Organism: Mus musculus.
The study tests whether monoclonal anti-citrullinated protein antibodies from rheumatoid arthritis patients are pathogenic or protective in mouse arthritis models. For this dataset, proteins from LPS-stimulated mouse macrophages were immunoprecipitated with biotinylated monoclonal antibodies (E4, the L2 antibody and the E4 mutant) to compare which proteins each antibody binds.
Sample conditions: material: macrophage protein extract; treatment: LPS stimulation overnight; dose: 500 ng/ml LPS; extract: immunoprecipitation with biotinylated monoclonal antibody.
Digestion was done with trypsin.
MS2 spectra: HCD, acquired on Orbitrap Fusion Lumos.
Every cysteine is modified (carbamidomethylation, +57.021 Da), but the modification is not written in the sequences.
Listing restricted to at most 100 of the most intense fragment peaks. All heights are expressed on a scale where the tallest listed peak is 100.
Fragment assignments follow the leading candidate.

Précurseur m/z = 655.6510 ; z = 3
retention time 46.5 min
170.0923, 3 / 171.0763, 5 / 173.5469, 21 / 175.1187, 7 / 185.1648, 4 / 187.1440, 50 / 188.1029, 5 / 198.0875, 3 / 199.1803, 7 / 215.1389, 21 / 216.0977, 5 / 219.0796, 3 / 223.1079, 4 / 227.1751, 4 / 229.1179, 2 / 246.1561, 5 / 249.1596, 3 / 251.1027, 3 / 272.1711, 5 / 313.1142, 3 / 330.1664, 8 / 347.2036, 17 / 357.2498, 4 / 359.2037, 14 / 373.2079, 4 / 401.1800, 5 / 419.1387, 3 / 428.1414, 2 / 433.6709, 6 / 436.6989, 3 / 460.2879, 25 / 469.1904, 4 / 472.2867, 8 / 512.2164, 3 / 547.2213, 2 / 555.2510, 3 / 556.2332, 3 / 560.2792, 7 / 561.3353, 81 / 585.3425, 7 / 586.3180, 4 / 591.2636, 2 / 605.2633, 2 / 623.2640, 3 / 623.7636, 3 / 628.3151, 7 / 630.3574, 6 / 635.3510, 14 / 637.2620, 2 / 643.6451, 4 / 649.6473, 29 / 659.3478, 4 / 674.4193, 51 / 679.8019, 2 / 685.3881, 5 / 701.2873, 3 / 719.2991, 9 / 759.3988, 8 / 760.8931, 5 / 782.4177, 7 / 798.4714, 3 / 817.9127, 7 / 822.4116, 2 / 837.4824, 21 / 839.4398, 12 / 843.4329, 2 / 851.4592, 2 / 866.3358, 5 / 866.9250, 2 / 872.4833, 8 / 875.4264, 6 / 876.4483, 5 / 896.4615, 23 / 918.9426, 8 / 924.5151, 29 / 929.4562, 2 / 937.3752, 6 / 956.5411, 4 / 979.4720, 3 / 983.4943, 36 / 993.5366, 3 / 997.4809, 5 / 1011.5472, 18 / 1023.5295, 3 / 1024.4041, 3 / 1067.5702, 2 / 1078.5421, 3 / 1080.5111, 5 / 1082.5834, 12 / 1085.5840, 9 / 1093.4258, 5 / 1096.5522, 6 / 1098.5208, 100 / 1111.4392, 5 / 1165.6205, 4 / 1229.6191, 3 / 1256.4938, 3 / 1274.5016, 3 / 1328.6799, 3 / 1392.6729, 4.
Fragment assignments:
y1	175.1187
y2	246.1561
y3	347.2036
y4	460.2879
y5	561.3353
y6	674.4193
y7	837.4824
y8	924.5151
y9	1011.5472
y10	1082.5834
y11	1229.6191
y12	1392.6729
y13++	760.8931
y14++	817.9127
y15++	875.4264
y16++	918.9426
b2	216.0977
y9-H2O	993.5366
y11-CH4SO	1165.6205
y12-CH4SO	1328.6799
y15-CH4SO++	843.4329
b2-H2O	198.0875
b3-H2O	313.1142
b4-NH3	428.1414
b5-H2O	555.2510
b5-NH3	556.2332
b6-NH3	719.2991
b7-NH3	866.3358
b7-NH3++	433.6709
b8-NH3	937.3752
b8-NH3++	469.1904
b9-NH3	1024.4041
b9-H2O++	512.2164
b10-NH3	1111.4392
b11-NH3	1274.5016
b11-H2O++	637.2620
a2	188.1029
precursor-H2O+++	649.6473
int. LT-CO	187.1440
int. LT	215.1389
int. M[Oxidation]A	219.0796
int. SY-CO	223.1079
int. SY	251.1027
Likeliest peptide: QSN[Deamidated]NKYM[Oxidation]ASSYLTLTAR - probable, 90% / QSNN[Deamidated]KYM[Oxidation]ASSYLTLTAR - unlikely, 5%
The site of the modification is ambiguous.
Formula: C83H133N23O30S | Calculated monoisotopic mass: 1963.9309 Da | Mass error: +0.1 ppm | Explained intensity: 53% | Cleavages seen: 16 of 16 | Observed mass: 1963.931 Da | Order not shown by the fragments: none